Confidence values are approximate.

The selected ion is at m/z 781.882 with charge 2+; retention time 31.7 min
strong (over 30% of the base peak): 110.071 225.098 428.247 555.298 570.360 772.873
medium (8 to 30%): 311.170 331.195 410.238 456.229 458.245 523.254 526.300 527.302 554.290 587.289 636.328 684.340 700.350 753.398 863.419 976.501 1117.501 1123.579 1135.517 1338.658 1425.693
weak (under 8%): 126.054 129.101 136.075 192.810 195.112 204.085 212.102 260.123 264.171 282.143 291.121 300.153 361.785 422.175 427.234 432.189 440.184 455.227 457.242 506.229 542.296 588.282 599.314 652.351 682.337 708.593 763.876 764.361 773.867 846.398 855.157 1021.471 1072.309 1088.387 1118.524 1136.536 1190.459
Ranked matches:
#1 HSNTFLYTGNPPSK - 0.99
PTMs: none; Elemental formula: C70H103N19O22; Calculated mass: 1561.7525 Da; Matched intensity: 52%; Source protein: 5'-nucleotidase (NT5E, P21589); Position in protein: 243-256; Observed mass: 1561.749 Da; Order not shown by the fragments: N3-T4, P12-K14
Peak labels: y3 +PSK at 331.20; y4 +P at 428.25; y5 +N at 542.30; y6 +G at 599.31; y9 +LYT at 976.50; y10 +F at 1123.58; y12 +NT at 1338.66; y13 +S at 1425.69; b2 +HS at 225.10; b4 +NT at 440.18; b6 +FL at 700.35; b7 +Y at 863.42; b9 +TG at 1021.47; b10 +N at 1135.52; y1-H2O at 129.10; y4-H2O at 410.24; y8-NH3 at 846.40; b4-H2O at 422.18; b6-H2O at 682.34; b10-H2O at 1117.50; parent-H2O²⁺ at 772.87; int. PP at 195.11; int. NP at 212.10; int. PPS at 282.14; immonium H at 110.07; immonium Y at 136.08

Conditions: The sample is from Homo sapiens. The peptide ions were fragmented by HCD.